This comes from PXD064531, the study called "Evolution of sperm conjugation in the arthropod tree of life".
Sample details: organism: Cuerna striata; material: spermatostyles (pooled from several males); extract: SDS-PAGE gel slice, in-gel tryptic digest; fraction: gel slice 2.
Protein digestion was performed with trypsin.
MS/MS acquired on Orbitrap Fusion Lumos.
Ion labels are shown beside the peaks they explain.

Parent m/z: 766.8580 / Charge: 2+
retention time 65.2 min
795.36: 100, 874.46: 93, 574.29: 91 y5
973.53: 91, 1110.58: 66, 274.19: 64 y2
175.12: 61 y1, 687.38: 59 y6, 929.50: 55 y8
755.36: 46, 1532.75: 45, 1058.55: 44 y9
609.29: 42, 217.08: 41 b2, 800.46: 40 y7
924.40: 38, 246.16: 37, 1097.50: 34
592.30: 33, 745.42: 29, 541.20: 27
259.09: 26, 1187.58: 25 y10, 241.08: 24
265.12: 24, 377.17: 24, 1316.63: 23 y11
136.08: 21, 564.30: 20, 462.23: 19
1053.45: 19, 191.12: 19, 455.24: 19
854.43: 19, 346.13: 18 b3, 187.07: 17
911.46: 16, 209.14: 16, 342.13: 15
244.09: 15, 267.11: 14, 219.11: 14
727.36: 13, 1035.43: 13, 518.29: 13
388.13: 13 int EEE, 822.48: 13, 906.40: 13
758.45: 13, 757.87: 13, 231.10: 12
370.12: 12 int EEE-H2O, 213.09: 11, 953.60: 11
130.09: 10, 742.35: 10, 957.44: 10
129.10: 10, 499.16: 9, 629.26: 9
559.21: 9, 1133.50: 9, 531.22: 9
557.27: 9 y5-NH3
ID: SEEEEELLGQDVR
Probability correct: 0.99
PTMs: none
Calculated mass: 1531.7002 Da
Error: +0.8 ppm
Cleavages seen: 9 of 12
Probably mixed in: AFVHHYVGEGM(+15.99)EEGEFSEAR/3 at m/z 766.34, with 219.11 b2, 246.16 y2, 455.24 b4, 462.23 y4, 592.30 b5, 609.29 y5, 755.36 b6, 795.36 y7, 854.43 b7, 924.40 y8, 1053.45 y9